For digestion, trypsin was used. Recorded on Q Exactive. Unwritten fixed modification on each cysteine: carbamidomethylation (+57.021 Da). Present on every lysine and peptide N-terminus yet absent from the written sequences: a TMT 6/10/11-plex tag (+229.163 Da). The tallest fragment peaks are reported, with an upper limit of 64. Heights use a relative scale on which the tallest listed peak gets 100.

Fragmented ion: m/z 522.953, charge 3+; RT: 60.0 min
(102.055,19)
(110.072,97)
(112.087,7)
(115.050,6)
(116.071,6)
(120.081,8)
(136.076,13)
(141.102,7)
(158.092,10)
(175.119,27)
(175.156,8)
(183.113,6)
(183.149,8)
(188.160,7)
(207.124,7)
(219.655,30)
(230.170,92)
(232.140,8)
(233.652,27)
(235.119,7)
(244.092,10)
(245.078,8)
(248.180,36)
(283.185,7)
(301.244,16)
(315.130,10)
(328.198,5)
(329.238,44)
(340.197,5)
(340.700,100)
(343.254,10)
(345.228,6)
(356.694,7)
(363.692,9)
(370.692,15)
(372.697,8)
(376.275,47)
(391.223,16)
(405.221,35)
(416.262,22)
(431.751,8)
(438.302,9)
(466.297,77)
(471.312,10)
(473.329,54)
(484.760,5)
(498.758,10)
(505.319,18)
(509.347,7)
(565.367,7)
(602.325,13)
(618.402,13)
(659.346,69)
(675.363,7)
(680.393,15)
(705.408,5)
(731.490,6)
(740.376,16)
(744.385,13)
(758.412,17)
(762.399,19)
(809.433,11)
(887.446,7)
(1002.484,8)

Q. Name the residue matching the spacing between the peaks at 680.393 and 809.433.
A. Measured gap 129.040 versus residue mass 129.043: a match to glutamate (E).

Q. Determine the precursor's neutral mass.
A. Neutral mass = 3 × (m/z − 1.00728) = 1565.837 Da.

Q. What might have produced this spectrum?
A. VHVDEVGGEALGR (confidence 99%)

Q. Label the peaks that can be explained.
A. 102.055: imm(E), 110.072: imm(H), 112.087: imm(R-NH3), 115.050: internal GG, 158.092: y1-NH3, 175.119: y1, 230.170: cleaved tag, 232.140: y2, 233.652: b2^2+, 244.092: internal GGE, 245.078: internal DE, 283.185: b3^2+, 301.244: a1, 315.130: internal GGEA, 328.198: y3-NH3, 329.238: b1, 340.700: b4^2+, 405.221: b5^2+, 416.262: y4, 438.302: a2, 466.297: b2, 565.367: b3, 602.325: y6, 659.346: y7, 680.393: b4, 758.412: y8, 809.433: b5, 1002.484: y10

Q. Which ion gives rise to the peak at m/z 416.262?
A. Ion y4 is the peak at m/z 416.262: the last 4 residues (ALGR), charge 1+.

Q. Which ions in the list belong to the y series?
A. y1, y2, y4, y6, y7, y8 and y10.

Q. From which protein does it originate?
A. Hemoglobin beta (HBB, D4QBB3), residues 17 to 29.